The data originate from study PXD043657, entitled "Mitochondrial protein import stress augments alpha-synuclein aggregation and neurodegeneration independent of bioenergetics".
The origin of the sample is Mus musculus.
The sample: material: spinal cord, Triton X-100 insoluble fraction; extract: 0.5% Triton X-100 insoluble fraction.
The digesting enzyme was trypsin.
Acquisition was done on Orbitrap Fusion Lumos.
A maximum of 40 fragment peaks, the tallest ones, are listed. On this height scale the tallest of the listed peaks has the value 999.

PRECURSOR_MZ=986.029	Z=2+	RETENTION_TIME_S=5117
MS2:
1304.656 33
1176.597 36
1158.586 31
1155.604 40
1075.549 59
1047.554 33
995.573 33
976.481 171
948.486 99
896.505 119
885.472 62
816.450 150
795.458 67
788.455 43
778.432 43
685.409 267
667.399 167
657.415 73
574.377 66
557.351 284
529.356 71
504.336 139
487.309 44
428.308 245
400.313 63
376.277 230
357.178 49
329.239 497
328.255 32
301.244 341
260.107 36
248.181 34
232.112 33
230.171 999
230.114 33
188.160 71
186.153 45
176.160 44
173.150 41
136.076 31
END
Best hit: [TMT6plex]-VVEQMC[Carbamidomethyl]VTQYQK[TMT6plex], probability 0.99
Modified residues: a TMT 6/10/11-plex tag on the N-terminus, carbamidomethylation on C6 and a TMT 6/10/11-plex tag on K12
Molecular formula: C80[13C]8H145N19[15N]2O25S2
Share of listed intensity explained: 92%
Backbone bonds with an ion: 11 of 11
Order taken from the database: none
Ion assignments: 230.171 -> tag ion; 329.239 -> b1; 301.244 -> a1; 557.351 -> b3; 685.409 -> b4; 428.308 -> b2; 376.277 -> y1; 976.481 -> b6; 667.399 -> y3; 816.450 -> b5; 504.336 -> y2; 896.505 -> y5; 948.486 -> a6; 657.415 -> a4; 529.356 -> a3; 795.458 -> y4; 400.313 -> a2; 1075.549 -> b7; 357.178 -> internal VEQ; 487.309 -> y2-NH3; 778.432 -> y4-NH3; 788.455 -> a5; 1155.604 -> y7; 1176.597 -> b8; 260.107 -> internal QM; 1047.554 -> a7; 230.114 -> internal TQ; 232.112 -> internal QM-CO; 1304.656 -> b9; 995.573 -> y6; 1158.586 -> b8-H2O; 136.076 -> immonium Y